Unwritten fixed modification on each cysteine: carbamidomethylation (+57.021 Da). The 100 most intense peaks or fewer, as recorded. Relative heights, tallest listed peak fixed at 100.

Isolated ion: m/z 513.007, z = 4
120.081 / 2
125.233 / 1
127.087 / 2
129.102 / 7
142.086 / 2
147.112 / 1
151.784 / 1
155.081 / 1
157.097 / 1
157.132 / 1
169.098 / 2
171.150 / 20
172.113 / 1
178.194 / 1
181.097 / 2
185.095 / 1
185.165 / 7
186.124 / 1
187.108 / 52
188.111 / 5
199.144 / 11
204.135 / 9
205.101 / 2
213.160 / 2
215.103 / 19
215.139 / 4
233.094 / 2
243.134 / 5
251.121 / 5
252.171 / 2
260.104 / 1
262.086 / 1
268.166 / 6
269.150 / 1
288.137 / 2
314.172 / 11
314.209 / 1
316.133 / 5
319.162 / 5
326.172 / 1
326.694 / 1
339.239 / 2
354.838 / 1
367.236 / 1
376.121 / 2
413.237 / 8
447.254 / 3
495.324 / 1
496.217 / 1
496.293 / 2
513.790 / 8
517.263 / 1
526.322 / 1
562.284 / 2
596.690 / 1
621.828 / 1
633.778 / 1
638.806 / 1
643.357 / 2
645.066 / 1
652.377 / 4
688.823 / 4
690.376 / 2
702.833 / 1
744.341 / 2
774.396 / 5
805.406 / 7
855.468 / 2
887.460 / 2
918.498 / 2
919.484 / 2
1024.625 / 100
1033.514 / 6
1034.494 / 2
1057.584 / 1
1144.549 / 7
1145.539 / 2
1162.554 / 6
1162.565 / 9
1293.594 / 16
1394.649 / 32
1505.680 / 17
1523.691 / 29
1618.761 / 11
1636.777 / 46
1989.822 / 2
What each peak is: 147.112 -> y1; 204.135 -> y2; 319.162 -> y3; 447.254 -> y4; 562.284 -> y5; 690.376 -> y6; 805.406 -> y7; 918.498 -> y8; 1033.514 -> y9; 517.263 -> y9(2+); 1162.554 -> y10; 1293.594 -> y11; 1394.649 -> y12; 1523.691 -> y13; 1636.777 -> y14; 215.103 -> b2; 314.172 -> b3; 413.237 -> b4; 526.322 -> b5; 887.460 -> b8; 129.102 -> y1-H2O; 186.124 -> y2-H2O; 1144.549 -> y10-H2O; 688.823 -> y12-H2O(2+); 1505.680 -> y13-H2O; 1618.761 -> y14-H2O; 187.108 -> a2; 171.150 -> int VV-CO; 185.165 -> int VL-CO; 199.144 -> int VV; 205.101 -> int TM-CO; 213.160 -> int VL; 215.139 -> int LE-CO; 233.094 -> int TM; 243.134 -> int LE; 188.111 -> a2 13C
Candidates, best first:
  DVVVLETMEDIDKDKDGK (prob. 99%)
Modifications: none
Elemental formula: C86H145N21O34S
From protein: Reticulocalbin-3 (LOC113508566, A0A7E5X2Q6)
Organism: Trichoplusia ni

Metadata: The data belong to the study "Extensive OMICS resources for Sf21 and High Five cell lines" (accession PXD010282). The study covers Spodoptera frugiperda and Trichoplusia ni. Recorded for this sample: strain: High Five; material: cells; extract: tryptic peptides, high pH reversed-phase prefractionated; method: MaxQuant Andromeda peak list, HCD FTMS. The protein sample was treated with trypsin for digestion. Peaks come from MaxQuant's processed lists, in which most multiply charged fragments are given as 1+.